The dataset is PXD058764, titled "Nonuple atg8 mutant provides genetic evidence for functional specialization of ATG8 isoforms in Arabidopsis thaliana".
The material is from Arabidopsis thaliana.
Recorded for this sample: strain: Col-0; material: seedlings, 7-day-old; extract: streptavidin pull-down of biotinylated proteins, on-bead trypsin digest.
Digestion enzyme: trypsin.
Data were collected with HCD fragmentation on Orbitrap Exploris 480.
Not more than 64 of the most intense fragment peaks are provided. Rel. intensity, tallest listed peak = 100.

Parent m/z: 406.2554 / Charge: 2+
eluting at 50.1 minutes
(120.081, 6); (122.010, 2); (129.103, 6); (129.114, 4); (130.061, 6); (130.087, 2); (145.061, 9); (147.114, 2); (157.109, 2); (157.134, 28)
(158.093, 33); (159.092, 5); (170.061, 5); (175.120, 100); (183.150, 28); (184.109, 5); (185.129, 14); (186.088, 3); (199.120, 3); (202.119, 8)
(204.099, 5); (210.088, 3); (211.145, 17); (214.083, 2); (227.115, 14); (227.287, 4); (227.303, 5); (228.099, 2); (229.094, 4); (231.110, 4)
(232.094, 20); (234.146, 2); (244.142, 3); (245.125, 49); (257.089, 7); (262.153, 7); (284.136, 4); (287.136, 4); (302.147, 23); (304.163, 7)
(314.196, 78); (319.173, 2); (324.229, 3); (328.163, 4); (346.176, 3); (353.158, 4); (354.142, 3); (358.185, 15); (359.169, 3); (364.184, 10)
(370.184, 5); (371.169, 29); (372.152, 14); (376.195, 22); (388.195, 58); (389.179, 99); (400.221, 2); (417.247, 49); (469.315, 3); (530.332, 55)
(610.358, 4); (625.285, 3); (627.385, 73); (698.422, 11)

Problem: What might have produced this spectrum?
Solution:
* IAPLIER: highly likely
* LAPILER: less likely

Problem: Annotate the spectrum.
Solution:
y(1) 175.12
y(2) 304.16
y(3) 417.25
y(4) 530.33
y(5) 627.39
y(5)^2 314.20
y(6) 698.42
b(2) 185.13
y(1)-18 157.11
y(1)-17 158.09
y(2)-17 287.14
y(3)-17 400.22
y(5)-17 610.36
a(2) 157.13
int. PL-28 183.15
int. PL 211.15
int. PLI 324.23
imm. R 129.11